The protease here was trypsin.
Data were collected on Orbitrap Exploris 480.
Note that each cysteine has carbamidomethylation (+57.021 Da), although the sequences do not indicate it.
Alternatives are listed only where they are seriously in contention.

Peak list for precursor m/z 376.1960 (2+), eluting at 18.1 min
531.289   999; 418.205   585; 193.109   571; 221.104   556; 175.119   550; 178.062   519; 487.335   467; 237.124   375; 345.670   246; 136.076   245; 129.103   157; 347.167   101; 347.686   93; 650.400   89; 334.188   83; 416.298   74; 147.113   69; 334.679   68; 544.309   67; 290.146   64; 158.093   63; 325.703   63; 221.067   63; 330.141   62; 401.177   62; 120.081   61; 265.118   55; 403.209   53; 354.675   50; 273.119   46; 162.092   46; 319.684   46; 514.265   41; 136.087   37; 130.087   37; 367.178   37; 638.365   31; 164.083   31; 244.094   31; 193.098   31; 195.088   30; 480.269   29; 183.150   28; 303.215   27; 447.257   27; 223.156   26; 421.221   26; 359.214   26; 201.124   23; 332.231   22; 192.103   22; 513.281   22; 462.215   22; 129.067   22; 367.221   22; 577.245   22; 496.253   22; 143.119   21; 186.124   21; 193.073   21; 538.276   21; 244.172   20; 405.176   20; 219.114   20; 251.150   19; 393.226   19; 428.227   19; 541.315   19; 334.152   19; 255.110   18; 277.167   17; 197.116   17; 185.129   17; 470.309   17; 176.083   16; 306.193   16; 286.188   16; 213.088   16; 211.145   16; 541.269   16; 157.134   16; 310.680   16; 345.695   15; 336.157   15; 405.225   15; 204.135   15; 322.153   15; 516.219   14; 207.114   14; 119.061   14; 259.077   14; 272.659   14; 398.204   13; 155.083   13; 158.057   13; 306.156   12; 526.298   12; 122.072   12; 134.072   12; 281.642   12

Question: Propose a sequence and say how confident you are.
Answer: T[-18.0106]HLAGDR - 0.90

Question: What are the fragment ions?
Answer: 129.067 [internal AG] | 157.134 [internal LA-CO] | 158.093 [y1-NH3] | 175.119 [y1] | 185.129 [internal LA] | 193.109 [a2] | 221.104 [b2] | 223.156 [internal HL-CO] | 244.094 [internal AGD] | 251.150 [internal HL] | 273.119 [y2-NH3] | 290.146 [y2] | 306.193 [a3] | 330.141 [y3-NH3] | 334.188 [b3] | 334.679 [y6(2+)] | 347.167 [y3] | 401.177 [y4-NH3] | 405.225 [b4] | 418.205 [y4] | 513.281 [y5-H2O] | 514.265 [y5-NH3] | 531.289 [y5]

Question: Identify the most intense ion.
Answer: At m/z 531.289 the ion is y5, which denotes the last 5 residues (LAGDR), charge 1+.

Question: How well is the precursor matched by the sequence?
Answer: Error in ppm: +0.2 (calculated m/z 376.1959).

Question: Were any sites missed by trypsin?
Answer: No missed cleavages.